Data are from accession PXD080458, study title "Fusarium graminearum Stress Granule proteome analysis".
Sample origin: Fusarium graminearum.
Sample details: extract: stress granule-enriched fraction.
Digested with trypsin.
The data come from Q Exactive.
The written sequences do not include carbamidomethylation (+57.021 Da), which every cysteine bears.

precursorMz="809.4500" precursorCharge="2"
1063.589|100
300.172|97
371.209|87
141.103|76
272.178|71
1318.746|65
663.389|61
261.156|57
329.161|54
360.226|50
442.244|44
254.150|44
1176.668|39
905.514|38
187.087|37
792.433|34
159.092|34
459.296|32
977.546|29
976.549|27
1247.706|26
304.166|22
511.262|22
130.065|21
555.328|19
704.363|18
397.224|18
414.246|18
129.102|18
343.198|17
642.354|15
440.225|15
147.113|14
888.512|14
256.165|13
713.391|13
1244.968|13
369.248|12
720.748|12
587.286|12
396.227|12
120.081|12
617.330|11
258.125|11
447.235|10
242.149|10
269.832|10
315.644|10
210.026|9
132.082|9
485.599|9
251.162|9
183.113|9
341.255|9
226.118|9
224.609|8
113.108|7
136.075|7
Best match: LWAALSALEGFVVNK
Assignment confidence: 99%
Other candidates: none
Monoisotopic mass: 1616.8926 Da | Intensity explained: 70% | Cleavages seen: 12 of 14 | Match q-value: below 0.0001 | Protein: Ornithine carbamoyltransferase, mitochondrial (FUG_LOCUS356270, A0A2H3FK17) | Protein positions: 336-350 | Protein's organism: Gibberella zeae | Observed mass: 1616.885 Da | Order not shown by the fragments: L1-W2, G10-F11
Peak assignments:
147.11,y1
261.16,y2
360.23,y3
459.30,y4
663.39,y6
792.43,y7
905.51,y8
976.55,y9
1063.59,y10
1176.67,y11
1247.71,y12
1318.75,y13
300.17,b2
371.21,b3
442.24,b4
555.33,b5
642.35,b6
713.39,b7
129.10,y1-H2O
343.20,y3-NH3
272.18,a2
256.17,internal-AAL
258.13,internal-WA
304.17,internal-GFV
329.16,internal-WAA
120.08,immonium F
159.09,immonium W
977.55,y9 M+1